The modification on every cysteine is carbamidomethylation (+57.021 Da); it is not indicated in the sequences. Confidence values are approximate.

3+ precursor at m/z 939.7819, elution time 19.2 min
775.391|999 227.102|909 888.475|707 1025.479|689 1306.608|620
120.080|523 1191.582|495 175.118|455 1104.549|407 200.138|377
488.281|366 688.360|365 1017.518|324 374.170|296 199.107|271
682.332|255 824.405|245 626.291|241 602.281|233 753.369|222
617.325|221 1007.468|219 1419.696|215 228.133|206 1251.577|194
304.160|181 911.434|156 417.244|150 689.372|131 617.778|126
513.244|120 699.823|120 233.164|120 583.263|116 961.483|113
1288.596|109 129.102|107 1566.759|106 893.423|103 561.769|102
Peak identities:
ion	m/z
Imm-F	120.08
y1	175.12
PE-CO internal	199.11
a2	200.14
PE internal	227.10
b2	228.13
y2	304.16
PEF internal	374.17
y3	417.24
y4	488.28
b10++	513.24
b11++	561.77
b5	583.26
PEFLD internal	602.28
y5	617.33
b12-NH3++	617.78
b12++	626.29
b6	682.33
y6	688.36
b7-CH4SO	689.37
b13++	699.82
b7	753.37
y7	775.39
b8	824.41
y8	888.48
b9-H2O	893.42
b9	911.43
b10-CH4SO	961.48
b10-H2O	1007.47
y9	1017.52
b10	1025.48
y10	1104.55
y11	1191.58
b12	1251.58
y12-H2O	1288.60
y12	1306.61
y13	1419.70
y14	1566.76
What it could be:
1. NIAM[+15.9949]HVAASNPEFLDSSEISAEAIER - 0.99
PTMs: oxidation on M4 | Formula: C119H189N33O44S | Calculated monoisotopic mass: 2816.3287 Da | Matched intensity: 98% | Bonds covered: 22 of 25 | Observed mass: 2816.324 Da

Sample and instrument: Digestion protease: trypsin. The fragmentation method was HCD, and the measurements were made on Q Exactive HF.